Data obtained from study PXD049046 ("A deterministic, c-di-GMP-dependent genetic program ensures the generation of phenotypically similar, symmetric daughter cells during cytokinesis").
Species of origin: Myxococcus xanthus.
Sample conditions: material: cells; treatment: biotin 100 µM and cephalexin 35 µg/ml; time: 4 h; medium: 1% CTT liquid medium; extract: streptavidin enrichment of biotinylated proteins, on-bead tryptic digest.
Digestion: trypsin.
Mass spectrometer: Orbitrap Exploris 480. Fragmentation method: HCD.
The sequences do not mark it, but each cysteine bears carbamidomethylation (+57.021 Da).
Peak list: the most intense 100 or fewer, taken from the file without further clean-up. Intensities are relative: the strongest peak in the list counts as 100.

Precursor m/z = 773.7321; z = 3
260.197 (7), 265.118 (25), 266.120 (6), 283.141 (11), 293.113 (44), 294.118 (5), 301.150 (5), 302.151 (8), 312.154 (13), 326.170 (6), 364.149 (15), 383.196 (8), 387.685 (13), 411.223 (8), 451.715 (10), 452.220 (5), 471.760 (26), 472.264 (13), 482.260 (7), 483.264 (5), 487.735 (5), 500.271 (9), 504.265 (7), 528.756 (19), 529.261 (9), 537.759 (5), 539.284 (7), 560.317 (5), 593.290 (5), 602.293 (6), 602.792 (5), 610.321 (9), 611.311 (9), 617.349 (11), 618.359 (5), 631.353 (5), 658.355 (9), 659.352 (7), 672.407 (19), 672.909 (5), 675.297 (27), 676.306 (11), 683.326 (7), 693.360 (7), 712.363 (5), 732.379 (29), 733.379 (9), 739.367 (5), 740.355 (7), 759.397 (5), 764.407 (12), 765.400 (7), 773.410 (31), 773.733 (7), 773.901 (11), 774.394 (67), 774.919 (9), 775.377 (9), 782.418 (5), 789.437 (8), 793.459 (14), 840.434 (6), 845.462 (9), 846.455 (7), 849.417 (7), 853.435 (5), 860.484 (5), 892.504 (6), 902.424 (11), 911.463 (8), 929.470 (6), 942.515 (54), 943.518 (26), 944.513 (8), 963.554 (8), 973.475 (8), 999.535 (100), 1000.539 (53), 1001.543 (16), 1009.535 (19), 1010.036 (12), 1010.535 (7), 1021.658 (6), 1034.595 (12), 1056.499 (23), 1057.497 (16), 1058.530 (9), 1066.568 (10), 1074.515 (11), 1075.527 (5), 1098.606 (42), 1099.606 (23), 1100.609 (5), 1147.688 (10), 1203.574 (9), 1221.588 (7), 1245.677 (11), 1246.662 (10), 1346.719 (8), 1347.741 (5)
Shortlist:
1. YEAPDVVQATFVGPIDLDEIK - confident, 99%
Calculated monoisotopic mass: 2318.1682 Da; From protein: STAS/SEC14 domain-containing protein (BHS09_36545, A0AAE6KVZ8); Location: 15-35; Observed mass: 2318.174 Da
Assignments: 260.197 is y2; 265.118 is a2; 266.120 is a2 iso1; 283.141 is internal QAT-18; 293.113 is b2; 294.118 is b2 iso1; 301.150 is internal QAT; 312.154 is internal PDV; 326.170 is internal PID; 364.149 is b3; 383.196 is internal APDV; 411.223 is internal PDVV; 471.760 is y8^2+; 472.264 is y8^2+ iso1; 500.271 is y9^2+; 504.265 is y4; 539.284 is internal PDVVQ; 610.321 is internal PDVVQA; 617.349 is y5; 675.297 is b6; 676.306 is b6 iso1; 683.326 is internal PIDLDE; 732.379 is y6; 733.379 is y6 iso1; 764.407 is y14-18^2+; 773.733 is parent^3+; 845.462 is y7; 902.424 is b8; 942.515 is y8; 943.518 is y8 iso1; 944.513 is y8 iso2; 973.475 is b9; 999.535 is y9; 1000.539 is y9 iso1; 1001.543 is y9 iso2; 1056.499 is b10-18; 1057.497 is b10-18 iso1; 1074.515 is b10; 1075.527 is b10 iso1; 1098.606 is y10; 1099.606 is y10 iso1; 1100.609 is y10 iso2; 1203.574 is b11-18; 1221.588 is b11; 1245.677 is y11; 1346.719 is y12